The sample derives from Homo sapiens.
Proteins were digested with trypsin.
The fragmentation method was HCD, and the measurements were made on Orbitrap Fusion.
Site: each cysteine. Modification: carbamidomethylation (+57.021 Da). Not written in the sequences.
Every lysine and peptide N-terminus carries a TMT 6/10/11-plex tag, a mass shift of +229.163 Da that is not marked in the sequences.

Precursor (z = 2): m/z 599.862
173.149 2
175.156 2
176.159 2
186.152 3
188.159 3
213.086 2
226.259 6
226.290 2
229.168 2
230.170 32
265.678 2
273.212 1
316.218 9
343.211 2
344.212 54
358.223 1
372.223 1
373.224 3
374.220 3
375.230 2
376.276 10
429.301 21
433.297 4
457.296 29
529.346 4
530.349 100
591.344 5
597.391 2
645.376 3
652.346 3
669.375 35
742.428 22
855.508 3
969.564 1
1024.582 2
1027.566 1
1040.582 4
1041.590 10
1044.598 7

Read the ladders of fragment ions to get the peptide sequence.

The precursor ion at m/z 599.862 carries charge 2+, so its neutral mass is 1197.709 Da.

y ladder, read from the C-terminal end, beginning with water plus a proton (19.018):
y1 376.276: +357.258 = K(+229.16)
y2 433.297: +57.021 = G
y3 530.349: +97.052 = P
y4 645.376: +115.027 = D
y5 742.428: +97.052 = P
y6 855.508: +113.080 = L/I
Remaining mass between the last y ion and MH+: 343.21 = N with the terminal +229.16

The b series goes from the N-terminus, and its starting value is a proton (1.007):
b1 344.212: +343.205 = N with the terminal +229.16
b2 457.296: +113.084 = L/I
b4 669.375: +212.079 = perhaps D + P (order unknown)
Gap between the last b ion and the whole peptide (MH+, less water): 511.33 = unidentified residues

The matched sequence, NLPDPGK, has a theoretical mass of 1197.712 Da. Caveat: nothing in these steps tells L from I.

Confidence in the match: 99%
Peak assignments: 213.086 int PD; 230.170 cleaved tag; 316.218 a1; 344.212 b1; 376.276 y1; 429.301 a2; 433.297 y2; 457.296 b2; 530.349 y3; 591.344 precursor-NH3(2+); 645.376 y4; 652.346 b4-NH3; 669.375 b4; 742.428 y5; 855.508 y6